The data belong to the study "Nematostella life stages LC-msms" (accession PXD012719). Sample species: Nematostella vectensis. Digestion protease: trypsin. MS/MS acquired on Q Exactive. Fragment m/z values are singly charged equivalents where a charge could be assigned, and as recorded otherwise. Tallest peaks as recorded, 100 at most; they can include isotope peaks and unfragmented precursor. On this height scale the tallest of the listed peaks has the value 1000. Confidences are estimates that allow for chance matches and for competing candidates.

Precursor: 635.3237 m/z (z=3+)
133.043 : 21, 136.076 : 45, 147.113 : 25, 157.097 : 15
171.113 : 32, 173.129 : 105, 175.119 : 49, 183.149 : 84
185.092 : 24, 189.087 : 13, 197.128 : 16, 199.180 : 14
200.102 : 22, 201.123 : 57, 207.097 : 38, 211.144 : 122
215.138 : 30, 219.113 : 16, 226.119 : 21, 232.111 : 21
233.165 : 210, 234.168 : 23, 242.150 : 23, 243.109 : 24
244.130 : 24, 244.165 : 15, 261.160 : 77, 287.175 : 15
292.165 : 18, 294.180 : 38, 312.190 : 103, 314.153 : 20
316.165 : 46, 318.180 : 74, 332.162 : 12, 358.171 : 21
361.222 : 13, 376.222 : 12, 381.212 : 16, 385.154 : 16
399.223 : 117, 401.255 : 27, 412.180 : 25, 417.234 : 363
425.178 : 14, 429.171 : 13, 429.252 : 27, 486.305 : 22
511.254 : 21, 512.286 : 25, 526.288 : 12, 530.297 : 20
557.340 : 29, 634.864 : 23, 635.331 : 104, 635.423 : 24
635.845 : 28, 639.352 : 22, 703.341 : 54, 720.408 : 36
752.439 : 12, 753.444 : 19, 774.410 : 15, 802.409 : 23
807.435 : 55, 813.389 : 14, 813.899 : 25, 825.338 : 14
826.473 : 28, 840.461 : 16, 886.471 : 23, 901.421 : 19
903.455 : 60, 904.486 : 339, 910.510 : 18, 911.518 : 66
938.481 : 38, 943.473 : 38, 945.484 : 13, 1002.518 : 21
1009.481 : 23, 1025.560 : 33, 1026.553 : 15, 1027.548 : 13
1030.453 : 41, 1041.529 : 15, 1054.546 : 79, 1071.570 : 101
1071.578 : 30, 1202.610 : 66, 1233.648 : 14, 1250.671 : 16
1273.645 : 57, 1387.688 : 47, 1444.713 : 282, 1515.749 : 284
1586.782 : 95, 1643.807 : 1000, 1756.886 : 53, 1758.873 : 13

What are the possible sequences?
FLGAAGNAMPTSC(+57.02)VPVRR (99%)

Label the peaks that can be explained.
133.043 -> imm. C(cam), 171.113 -> internal LG, 175.119 -> y1, 189.087 -> internal TS, 197.128 -> internal VP, 200.102 -> internal GAA, 233.165 -> a2, 234.168 -> a2 isotope, 242.150 -> internal LGA, 243.109 -> internal AGN, 261.160 -> b2, 318.180 -> b3, 813.899 -> y16-17^2, 1054.546 -> y9-17, 1071.570 -> y9, 1202.610 -> y10, 1273.645 -> y11, 1387.688 -> y12, 1444.713 -> y13, 1515.749 -> y14, 1586.782 -> y15, 1643.807 -> y16, 1756.886 -> y17